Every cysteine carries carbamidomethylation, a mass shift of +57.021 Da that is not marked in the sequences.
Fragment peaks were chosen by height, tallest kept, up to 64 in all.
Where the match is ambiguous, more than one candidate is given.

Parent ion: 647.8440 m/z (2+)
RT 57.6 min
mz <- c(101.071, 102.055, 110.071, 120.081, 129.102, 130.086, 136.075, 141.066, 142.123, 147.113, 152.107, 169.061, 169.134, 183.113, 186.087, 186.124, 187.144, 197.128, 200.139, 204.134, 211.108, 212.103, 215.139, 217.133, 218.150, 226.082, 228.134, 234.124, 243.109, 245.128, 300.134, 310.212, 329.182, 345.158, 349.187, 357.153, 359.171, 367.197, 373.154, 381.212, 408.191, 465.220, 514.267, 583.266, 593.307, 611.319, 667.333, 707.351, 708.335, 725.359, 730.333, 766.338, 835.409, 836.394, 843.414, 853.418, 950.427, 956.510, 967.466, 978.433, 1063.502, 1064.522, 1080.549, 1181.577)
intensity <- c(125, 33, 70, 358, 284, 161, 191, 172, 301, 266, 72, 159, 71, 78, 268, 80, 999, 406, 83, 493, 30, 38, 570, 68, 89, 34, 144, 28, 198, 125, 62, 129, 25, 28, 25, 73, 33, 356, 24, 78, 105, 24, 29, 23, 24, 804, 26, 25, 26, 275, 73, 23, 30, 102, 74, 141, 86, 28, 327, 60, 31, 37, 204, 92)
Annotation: 147.113 (y1); 204.134 (y2); 367.197 (y3); 514.267 (y4); 611.319 (y5); 725.359 (y6); 853.418 (y7); 967.466 (y8); 1080.549 (y9); 215.139 (b2); 129.102 (y1-H2O); 130.086 (y1-NH3); 186.124 (y2-H2O); 349.187 (y3-H2O); 708.335 (y6-NH3); 836.394 (y7-NH3); 950.427 (y8-NH3); 197.128 (b2-H2O); 310.212 (b3-H2O); 667.333 (b6-NH3); 187.144 (a2); 200.139 (internal LN-CO); 212.103 (internal NP); 217.133 (internal PF-CO); 228.134 (internal LN); 243.109 (internal NQ); 245.128 (internal PF); 329.182 (internal TLN); 357.153 (internal NQN); 359.171 (internal NPF); 408.191 (internal PFY); 101.071 (imm(Q)); 120.081 (imm(F)); 136.075 (imm(Y))
Best match: ITLNQNPFYGK (99%)
Elemental formula: C60H91N15O17
Mass error: +1.3 ppm
Matched intensity: 77%
Stretches of unproven order: I1-T2

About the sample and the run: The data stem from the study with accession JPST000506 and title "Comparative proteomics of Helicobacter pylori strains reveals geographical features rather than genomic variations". Sample details: organism: Helicobacter pylori. Proteolytic enzyme: trypsin.